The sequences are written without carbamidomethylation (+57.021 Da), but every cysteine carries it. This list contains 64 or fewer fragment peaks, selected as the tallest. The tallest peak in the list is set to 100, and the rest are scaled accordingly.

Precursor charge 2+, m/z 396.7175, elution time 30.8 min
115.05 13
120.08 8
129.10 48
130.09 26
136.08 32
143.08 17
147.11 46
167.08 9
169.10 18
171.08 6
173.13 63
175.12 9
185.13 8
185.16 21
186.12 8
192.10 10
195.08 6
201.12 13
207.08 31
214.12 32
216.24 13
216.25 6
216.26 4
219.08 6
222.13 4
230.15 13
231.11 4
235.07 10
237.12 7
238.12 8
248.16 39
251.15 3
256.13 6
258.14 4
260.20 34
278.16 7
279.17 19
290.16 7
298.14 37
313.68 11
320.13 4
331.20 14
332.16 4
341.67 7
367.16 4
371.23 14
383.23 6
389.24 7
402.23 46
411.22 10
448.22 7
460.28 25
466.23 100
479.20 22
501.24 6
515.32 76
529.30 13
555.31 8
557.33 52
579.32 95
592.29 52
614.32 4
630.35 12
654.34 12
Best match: GGVIAM[Oxidation]TK
Certainty: 98%
Modifications: oxidation on M6 | Chemical formula: C33H61N9O11S | Calculated mass: 791.4211 Da | Precursor error: -0.9 ppm | Share of listed intensity explained: 46% | Bond coverage: 5 of 7 | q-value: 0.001 | Protein match: 3-oxoacyl-[acyl-carrier-protein] reductase (fabG, B9L7V7)
Fragment matches:
- y1, 147.11
- y2, 248.16
- y4, 466.23
- y5, 579.32
- y5^2, 290.16
- b2, 115.05
- b3, 214.12
- y1-H2O, 129.10
- y1-NH3, 130.09
- y2-H2O, 230.15
- y3-CH4SO, 331.20
- y4-CH4SO, 402.23
- y4-H2O, 448.22
- y5-CH4SO, 515.32
- a3, 186.12
- AM[Oxidation]T internal, 320.13
- IAM[Oxidation] internal, 332.16

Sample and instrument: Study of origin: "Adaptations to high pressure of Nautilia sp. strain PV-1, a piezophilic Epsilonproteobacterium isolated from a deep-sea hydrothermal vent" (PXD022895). Sampled organism(s): Nautilia sp. PV-1. Sample details: strain: PV-1; material: cells; genome: NZ_CP026530. Protease used: trypsin. The mass spectrometer used for acquisition was Q Exactive HF.